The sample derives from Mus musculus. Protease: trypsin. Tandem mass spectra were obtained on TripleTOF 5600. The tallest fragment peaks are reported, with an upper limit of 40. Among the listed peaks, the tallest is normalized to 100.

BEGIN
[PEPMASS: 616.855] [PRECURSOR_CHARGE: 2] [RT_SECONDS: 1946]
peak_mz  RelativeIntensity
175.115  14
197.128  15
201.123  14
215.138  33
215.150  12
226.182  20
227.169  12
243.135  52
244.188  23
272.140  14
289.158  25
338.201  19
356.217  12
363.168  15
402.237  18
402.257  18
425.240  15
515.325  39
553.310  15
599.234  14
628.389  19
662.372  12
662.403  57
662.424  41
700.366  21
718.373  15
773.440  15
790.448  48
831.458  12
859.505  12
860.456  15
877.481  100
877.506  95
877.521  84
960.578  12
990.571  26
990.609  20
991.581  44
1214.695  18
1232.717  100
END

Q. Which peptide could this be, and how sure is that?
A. ELISQFLLNR 99%

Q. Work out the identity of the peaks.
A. 201.123: internal-IS; 215.138: a2; 243.135: b2; 272.140: y2-NH3; 289.158: y2; 338.201: b3-H2O; 356.217: b3; 425.240: b4-H2O; 515.325: y4; 662.403: y5; 700.366: b6-H2O; 718.373: b6; 773.440: y6-NH3; 790.448: y6; 831.458: b7; 860.456: y7-NH3; 877.481: y7; 990.571: y8

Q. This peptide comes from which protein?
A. Alpha-1-antitrypsin 1-4 (Serpina1d, Q00897), residues 288 to 297.

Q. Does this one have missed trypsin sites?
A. No site was missed.

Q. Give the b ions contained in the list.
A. b2, b3, b6 and b7.